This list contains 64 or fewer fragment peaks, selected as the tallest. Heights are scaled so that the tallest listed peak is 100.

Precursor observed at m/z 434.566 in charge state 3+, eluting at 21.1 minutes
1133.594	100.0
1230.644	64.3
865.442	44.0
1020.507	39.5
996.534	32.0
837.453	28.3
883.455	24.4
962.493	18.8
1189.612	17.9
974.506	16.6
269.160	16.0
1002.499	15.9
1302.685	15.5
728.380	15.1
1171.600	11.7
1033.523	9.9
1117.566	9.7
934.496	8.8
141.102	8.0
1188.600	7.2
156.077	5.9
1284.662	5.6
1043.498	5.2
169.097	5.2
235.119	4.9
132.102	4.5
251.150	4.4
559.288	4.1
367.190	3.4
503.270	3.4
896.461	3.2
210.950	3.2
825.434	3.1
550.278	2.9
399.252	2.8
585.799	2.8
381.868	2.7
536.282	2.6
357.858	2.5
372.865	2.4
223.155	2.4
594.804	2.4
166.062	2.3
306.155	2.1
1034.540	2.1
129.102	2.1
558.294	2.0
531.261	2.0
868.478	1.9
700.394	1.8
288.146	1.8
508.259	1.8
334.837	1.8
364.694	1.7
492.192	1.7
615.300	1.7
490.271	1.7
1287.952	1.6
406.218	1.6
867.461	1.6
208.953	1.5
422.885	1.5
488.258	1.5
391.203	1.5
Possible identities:
1) APHLARSYHHL | confident, 99%
PTMs: none
Chemical formula: C59H88N20O14
Calculated monoisotopic mass: 1300.6789 Da
Share of listed intensity explained: 54%
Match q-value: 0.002
Stretches of unproven order: R6-Y8
Identified fragments:
- y1, 132.102
- a2, 141.102
- b2, 169.097
- internal PH, 235.119
- y2-H2O, 251.150
- y2, 269.160
- b3-H2O, 288.146
- b3, 306.155
- y3, 406.218
- b5, 490.271
- b9-H2O^2, 508.259
- y9-H2O^2, 558.294
- b10^2, 585.799
- y7-H2O, 865.442
- a8, 868.478
- y7, 883.455
- b8, 896.461
- y8, 996.534
- b9, 1033.523
- y9, 1133.594
- y10, 1230.644

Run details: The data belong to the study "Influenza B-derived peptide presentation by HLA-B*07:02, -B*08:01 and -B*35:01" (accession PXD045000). The sample was obtained from Homo sapiens. Sample conditions: strain: C1R.B*07:02; material: B-lymphoblastoid cells; genotype: transfected with HLA-B*07:02; treatment: uninfected; extract: HLA class I peptides immunopurified with W6/32 antibody; fraction: pool 2. Was there a digestion step? No, the peptides were measured without protease treatment. Spectrometer: Q Exactive.